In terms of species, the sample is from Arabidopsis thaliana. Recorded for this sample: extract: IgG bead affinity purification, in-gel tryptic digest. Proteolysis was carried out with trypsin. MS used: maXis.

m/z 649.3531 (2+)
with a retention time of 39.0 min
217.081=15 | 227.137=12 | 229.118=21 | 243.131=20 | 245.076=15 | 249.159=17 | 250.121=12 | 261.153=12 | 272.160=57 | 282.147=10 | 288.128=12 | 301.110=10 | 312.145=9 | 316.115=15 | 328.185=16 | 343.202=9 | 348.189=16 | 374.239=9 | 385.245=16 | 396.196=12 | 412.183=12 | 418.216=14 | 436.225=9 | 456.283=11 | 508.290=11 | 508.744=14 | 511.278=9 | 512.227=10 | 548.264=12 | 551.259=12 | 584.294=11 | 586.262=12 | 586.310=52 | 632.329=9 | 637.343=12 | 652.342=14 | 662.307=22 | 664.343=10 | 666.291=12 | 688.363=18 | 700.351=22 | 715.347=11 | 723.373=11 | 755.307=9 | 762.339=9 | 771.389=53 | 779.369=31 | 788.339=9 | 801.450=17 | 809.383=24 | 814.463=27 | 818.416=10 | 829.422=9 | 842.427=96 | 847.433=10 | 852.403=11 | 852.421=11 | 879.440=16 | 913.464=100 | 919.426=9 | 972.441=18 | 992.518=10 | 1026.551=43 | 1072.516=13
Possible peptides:
1) TAVLAAANPAWGR, 0.99
Modified residues: none
Molecular formula: C58H92N18O16
Calculated monoisotopic mass: 1296.6939 Da
Share of listed intensity explained: 39%
Bond coverage: 7 of 12
Source protein: DNA replication licensing factor MCM7 (MCM7, P43299)
Location: 477-489
Observed mass: 1296.692 Da
Annotated peaks: y3 418.22, y5 586.31, y6 700.35, y7 771.39, y8 842.43, y9 913.46, y10 1026.55, b3 272.16, b4 385.25, b5 456.28